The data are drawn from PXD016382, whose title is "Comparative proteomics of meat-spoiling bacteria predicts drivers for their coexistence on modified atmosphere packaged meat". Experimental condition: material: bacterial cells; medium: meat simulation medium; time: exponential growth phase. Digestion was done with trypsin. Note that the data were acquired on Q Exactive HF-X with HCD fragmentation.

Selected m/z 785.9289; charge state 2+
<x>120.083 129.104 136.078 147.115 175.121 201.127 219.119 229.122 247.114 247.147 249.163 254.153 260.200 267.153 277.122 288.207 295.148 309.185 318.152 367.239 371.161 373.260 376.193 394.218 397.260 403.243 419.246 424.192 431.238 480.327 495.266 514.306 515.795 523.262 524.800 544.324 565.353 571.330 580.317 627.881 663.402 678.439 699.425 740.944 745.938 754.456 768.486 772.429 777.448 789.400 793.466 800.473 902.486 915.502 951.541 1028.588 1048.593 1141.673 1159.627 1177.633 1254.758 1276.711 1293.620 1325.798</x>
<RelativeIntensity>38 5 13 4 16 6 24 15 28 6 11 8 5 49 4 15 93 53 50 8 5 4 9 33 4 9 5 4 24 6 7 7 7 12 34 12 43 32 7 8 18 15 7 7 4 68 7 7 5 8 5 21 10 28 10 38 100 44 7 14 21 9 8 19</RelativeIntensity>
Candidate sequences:
- FFVEPGTDIPAHIK, 99%
Modifications: none
Elemental formula: C75H111N17O20
Monoisotopic mass: 1569.8191 Da
Error: +15.3 ppm
Intensity explained: 45%
Bond coverage: 10 of 13
From protein: DNA-directed RNA polymerase subunit beta' (rpoC, A0A2R7ZTM7)
Location: 594-607
Species: Carnobacterium divergens
Observed mass: 1569.843 Da
Stretches of unproven order: G6-T7, P10-A11
What each peak is:
120.083	imm F
129.104	y1-H2O
147.115	y1
201.127	int VE-CO
229.122	int VE
247.147	int FV
260.200	y2
267.153	a2
295.148	b2
371.161	int PGTD
376.193	int FVE
394.218	b3
397.260	y3
419.246	int IPAH
495.266	a4
515.795	y10-H2O++
523.262	b4
524.800	y10++
565.353	y5
580.317	y11-H2O++
678.439	y6
793.466	y7
951.541	y9
1048.593	y10
1159.627	y11-H2O
1177.633	y11
1276.711	y12
Probably co-isolated: M(ox)VAILLDTKGPEIR, 2+, precursor 786.46. Ions: y1 175.121, b2 247.114, y2 288.207, b3 318.152, b4 431.238, y4 514.306, b5 544.324, y5 571.330, y6 699.425, y7 800.473, y8 915.502, y9 1028.588, y10 1141.673, y11 1254.758, y12 1325.798